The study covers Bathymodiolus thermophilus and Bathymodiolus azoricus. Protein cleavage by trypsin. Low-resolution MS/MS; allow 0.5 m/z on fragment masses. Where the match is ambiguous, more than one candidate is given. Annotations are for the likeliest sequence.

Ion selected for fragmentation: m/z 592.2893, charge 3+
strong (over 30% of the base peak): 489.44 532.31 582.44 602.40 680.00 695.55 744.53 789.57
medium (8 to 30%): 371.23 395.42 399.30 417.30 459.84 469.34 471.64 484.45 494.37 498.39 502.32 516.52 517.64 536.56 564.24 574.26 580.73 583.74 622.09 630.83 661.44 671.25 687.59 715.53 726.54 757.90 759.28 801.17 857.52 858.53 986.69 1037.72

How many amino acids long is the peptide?
15 amino acid residues.

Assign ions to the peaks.
- y4+, 532.31
- y5+ +E, 661.44
- y6+ +Q, 789.57
- y6++, 395.42
- y7++ +E, 459.84
- y13++, 757.90
- b8+, 857.52
- b9+ +E, 986.69
- b14++, 801.17
- b5-H2O+, 498.39
- b4-H2O+ or y3-H2O+, 399.30
- y3+ or b4+, 417.30
- y8++ or b5+, 516.52
- y11++ or b12++, 680.00
- b7+ or b13++, 744.53
- b8+ iso1, 858.53

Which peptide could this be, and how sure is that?
1. EMGVVDLLEQEDEIR | very high

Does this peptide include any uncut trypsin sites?
No missed cleavages.

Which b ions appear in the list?
b8, b9 and b14.